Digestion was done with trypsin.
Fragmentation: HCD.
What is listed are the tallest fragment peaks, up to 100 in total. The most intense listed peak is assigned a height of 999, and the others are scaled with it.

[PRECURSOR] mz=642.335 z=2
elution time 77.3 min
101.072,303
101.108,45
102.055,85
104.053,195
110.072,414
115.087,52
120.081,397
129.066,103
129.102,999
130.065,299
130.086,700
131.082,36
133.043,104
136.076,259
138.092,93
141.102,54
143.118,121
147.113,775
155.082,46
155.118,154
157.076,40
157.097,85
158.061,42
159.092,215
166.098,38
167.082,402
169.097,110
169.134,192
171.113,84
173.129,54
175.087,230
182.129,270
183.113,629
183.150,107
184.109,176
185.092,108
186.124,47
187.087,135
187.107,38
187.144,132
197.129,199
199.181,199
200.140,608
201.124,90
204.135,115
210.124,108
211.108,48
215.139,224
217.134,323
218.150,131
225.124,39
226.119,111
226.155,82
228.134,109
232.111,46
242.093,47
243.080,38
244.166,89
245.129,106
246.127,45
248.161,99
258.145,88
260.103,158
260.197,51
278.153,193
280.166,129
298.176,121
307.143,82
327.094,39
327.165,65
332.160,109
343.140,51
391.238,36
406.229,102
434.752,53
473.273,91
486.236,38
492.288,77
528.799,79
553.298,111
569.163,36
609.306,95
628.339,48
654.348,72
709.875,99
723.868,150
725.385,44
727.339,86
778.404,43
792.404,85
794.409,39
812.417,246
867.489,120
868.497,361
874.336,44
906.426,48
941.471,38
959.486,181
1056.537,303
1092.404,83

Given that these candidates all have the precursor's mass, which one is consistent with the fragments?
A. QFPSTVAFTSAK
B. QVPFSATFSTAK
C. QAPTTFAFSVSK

Answer: B (QVPFSATFSTAK).

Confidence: 0.99
Marked peaks: y1-H2O = 129.102, y1 = 147.113, y1-NH3 = 130.086, a2 = 200.140, imm F = 120.081, a1 = 101.072, y10 = 1056.537, y8 = 812.417, y9 = 959.486, y2 = 218.150, y5 = 553.298, int. PFS = 332.160, b2 = 228.134, b2-H2O = 210.124, y4 = 406.229, y2-NH3 = 201.124, y6 = 654.348, b2-NH3 = 211.108, imm K = 101.108, y7 = 725.385, y8-H2O = 794.409, y9-H2O = 941.471